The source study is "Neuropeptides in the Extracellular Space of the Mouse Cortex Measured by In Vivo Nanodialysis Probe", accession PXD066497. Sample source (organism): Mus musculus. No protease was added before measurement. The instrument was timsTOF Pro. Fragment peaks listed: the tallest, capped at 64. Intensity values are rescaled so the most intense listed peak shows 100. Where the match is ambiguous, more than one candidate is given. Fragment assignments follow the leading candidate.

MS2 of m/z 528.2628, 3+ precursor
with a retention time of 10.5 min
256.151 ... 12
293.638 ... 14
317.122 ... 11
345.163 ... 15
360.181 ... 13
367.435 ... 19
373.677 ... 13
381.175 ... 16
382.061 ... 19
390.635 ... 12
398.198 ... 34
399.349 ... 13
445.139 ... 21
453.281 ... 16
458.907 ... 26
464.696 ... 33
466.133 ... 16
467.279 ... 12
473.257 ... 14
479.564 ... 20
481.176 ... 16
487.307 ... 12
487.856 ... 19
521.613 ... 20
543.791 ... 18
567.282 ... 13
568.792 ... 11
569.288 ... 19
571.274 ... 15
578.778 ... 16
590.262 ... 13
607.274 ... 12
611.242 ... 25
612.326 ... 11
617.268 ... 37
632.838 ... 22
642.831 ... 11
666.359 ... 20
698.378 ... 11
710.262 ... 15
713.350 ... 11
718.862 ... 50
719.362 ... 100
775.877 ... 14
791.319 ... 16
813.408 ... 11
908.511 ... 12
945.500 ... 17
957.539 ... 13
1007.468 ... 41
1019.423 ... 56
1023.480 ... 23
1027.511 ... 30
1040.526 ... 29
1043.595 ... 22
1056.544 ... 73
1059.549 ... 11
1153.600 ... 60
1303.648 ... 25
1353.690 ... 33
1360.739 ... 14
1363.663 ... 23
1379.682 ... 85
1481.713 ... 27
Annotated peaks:
| m/z | ion |
|---|---|
| 590.262 | b5 |
| 1056.544 | b9 |
| 1153.600 | b10 +P |
| 1379.682 | b12 +PE |
| 718.862 | b13²⁺ +G |
| 568.792 | b10-NH3²⁺ |
Peptide: SKENMKLPQPPEGQ
Posterior probability: 0.55
Measured neutral mass: 1581.767 Da